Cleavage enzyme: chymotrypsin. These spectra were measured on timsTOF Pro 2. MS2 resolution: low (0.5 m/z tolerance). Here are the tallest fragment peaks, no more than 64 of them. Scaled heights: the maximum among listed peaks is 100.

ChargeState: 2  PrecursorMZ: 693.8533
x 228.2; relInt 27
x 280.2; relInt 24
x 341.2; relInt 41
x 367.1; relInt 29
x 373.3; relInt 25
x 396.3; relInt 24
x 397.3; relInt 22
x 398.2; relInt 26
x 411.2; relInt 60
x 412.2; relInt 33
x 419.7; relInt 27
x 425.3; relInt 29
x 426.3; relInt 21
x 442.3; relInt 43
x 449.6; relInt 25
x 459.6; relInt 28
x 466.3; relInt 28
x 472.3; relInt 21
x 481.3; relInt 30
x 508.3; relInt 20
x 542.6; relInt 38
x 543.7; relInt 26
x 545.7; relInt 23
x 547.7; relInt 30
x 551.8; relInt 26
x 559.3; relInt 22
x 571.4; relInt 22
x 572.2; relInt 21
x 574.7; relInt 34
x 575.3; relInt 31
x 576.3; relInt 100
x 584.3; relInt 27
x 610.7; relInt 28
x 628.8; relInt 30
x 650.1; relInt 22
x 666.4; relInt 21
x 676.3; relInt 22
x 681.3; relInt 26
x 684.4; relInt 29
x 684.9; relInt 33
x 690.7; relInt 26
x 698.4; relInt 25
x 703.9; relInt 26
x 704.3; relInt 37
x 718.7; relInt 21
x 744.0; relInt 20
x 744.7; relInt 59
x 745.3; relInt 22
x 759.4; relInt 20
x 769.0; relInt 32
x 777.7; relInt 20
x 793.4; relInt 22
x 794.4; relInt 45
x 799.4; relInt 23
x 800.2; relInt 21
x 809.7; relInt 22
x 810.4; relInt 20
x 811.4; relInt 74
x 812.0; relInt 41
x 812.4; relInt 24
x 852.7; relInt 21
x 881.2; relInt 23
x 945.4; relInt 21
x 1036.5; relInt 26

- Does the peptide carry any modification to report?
  Negative.

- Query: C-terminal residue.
  F, that is, phenylalanine.

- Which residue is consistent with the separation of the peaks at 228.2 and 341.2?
  The match is leucine or isoleucine (L/I): gap 113.0, residue mass 113.1.

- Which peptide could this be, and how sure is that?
  LNLTGPSQPQANF (99%)

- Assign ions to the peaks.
  576.3 is y(5), 811.4 is b(8), 794.4 is b(8)-NH3, 442.3 is b(4), 341.2 is b(3), 704.3 is y(6), 684.9 is p-H2O++, 481.3 is b(5)-H2O, 425.3 is b(4)-NH3, 228.2 is b(2), 1036.5 is b(10), 280.2 is y(2), 793.4 is b(8)-H2O, 559.3 is y(5)-NH3, 666.4 is b(7)-NH3, 945.4 is y(9)

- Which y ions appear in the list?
  y2, y5, y6 and y9.

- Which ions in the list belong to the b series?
  b2, b3, b4, b8 and b10.

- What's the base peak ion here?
  It is y(5) at m/z 576.3: the last 5 residues (PQANF), charge 1+.